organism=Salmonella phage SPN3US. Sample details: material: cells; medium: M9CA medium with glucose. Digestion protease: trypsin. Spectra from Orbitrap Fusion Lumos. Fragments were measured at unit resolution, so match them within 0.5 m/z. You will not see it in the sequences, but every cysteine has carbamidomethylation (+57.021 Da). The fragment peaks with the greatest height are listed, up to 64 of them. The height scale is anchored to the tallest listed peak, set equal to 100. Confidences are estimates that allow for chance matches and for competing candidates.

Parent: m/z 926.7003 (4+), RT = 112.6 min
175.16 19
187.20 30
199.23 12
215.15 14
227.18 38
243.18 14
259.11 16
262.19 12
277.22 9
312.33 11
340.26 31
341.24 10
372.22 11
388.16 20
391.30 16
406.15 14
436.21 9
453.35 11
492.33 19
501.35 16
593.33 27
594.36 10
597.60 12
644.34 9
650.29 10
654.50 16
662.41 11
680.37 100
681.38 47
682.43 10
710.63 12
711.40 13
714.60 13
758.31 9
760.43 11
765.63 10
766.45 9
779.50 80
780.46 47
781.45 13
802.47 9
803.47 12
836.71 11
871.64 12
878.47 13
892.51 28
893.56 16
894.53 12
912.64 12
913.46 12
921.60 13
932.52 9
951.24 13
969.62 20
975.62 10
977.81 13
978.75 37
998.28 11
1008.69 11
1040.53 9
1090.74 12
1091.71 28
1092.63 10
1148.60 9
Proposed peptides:
1. TLGCW(+31.99)PLTGAVESHAQTLPEIIEEM(+15.99)LVSTTSER (doubtful, 35%)
2. something unlisted (leaning, 65%)
Neutral mass: 3702.772 Da
What each peak is: 680.37 = y6, 779.50 = y7, 780.46 = y7+i, 681.38 = y6+i, 187.20 = a2, 892.51 = y8, 593.33 = y5, 175.16 = y1, 492.33 = y4, 391.30 = y3, 893.56 = y8+i, 215.15 = b2, 921.60 = b17²⁺, 912.64 = b17-H2O²⁺, 650.29 = b5, 594.36 = y5+i